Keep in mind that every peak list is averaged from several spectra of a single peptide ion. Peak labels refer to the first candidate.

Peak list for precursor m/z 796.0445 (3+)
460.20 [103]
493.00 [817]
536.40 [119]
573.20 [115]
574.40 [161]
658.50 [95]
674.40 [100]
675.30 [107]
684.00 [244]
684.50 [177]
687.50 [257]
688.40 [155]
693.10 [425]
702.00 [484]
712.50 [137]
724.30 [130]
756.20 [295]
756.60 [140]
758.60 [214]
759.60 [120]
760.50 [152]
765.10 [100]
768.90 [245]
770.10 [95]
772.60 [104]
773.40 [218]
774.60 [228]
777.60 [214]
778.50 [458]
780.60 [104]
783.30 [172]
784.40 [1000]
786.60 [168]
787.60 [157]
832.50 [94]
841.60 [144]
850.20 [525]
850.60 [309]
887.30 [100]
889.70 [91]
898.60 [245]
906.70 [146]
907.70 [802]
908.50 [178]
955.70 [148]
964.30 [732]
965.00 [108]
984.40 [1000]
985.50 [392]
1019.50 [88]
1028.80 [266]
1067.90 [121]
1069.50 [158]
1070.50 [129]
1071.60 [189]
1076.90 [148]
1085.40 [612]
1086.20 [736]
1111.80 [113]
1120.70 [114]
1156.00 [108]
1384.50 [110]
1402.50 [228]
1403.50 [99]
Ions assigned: y5 574.40 | y7 758.60 | y9 984.40 | y9(2+) 493.00 | y10 1071.60 | y10(2+) 536.40 | y15(2+) 756.20 | y18(2+) 907.70 | y20(2+) 1028.80 | y21(2+) 1085.40 | y21(3+) 724.30 | b5 573.20 | b13(2+) 658.50 | b14 1402.50 | b14(2+) 702.00 | b22(2+) 1120.70 | b4 or y4 460.20 | y6 or y14(2+) 687.50 | y17(2+) or b17(2+) 850.20 | y19(2+) or b19(2+) 964.30 | y7 13C 759.60 | y9 13C 985.50 | b14 13C 1403.50
Candidate peptides:
* SENELDGMHTGGSSPEALNSLLK	confident
Chemical formula: C98H160N28O39S
Monoisotopic mass: 2385.1118 Da
Cleavages seen: 9 of 22
Stretches of unproven order: S1-E2, E4-L5, D6-M8, H9-S13, P15-E16, A17-L18, N19-L22

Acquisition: The sample was obtained from Rattus norvegicus. The fragmentation method was CID. Low-resolution MS/MS; allow 0.5 m/z on fragment masses.